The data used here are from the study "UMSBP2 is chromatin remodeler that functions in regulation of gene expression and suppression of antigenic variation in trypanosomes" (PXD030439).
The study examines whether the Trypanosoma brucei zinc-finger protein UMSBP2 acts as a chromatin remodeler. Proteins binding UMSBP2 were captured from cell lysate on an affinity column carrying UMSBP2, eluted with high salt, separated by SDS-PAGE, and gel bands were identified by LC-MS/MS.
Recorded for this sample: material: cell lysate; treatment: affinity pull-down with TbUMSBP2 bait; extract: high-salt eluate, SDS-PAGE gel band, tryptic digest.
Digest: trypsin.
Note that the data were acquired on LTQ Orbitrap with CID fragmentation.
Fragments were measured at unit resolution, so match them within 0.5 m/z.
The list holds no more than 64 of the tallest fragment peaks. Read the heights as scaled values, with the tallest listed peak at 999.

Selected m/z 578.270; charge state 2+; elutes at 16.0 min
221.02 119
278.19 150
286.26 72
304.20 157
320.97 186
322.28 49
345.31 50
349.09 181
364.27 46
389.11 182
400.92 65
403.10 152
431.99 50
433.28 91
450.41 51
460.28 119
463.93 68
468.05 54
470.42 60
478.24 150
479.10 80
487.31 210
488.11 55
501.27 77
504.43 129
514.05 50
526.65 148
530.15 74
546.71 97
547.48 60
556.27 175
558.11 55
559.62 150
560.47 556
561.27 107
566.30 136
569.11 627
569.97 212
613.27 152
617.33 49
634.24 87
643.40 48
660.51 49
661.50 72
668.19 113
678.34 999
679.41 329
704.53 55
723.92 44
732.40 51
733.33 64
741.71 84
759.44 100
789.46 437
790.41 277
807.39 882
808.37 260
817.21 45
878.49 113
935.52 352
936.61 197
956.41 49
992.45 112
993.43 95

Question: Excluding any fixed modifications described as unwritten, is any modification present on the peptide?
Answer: No reportable modification.

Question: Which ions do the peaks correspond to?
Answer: 221.02 is b2, 278.19 is b3, 286.26 is y2-H2O, 304.20 is y2, 349.09 is b4, 460.28 is b5-H2O, 478.24 is b5, 487.31 is y4-NH3, 504.43 is y4, 569.11 is precursor-H2O 2+, 634.24 is b7-H2O, 660.51 is y6-H2O, 678.34 is y6, 679.41 is y6 iso1, 807.39 is y7, 808.37 is y7 iso1, 878.49 is y8, 935.52 is y9, 936.61 is y9 iso1, 992.45 is y10

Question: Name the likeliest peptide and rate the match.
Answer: YGGAESSTVER - near certain

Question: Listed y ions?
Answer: y2, y4, y6, y7, y8, y9 and y10.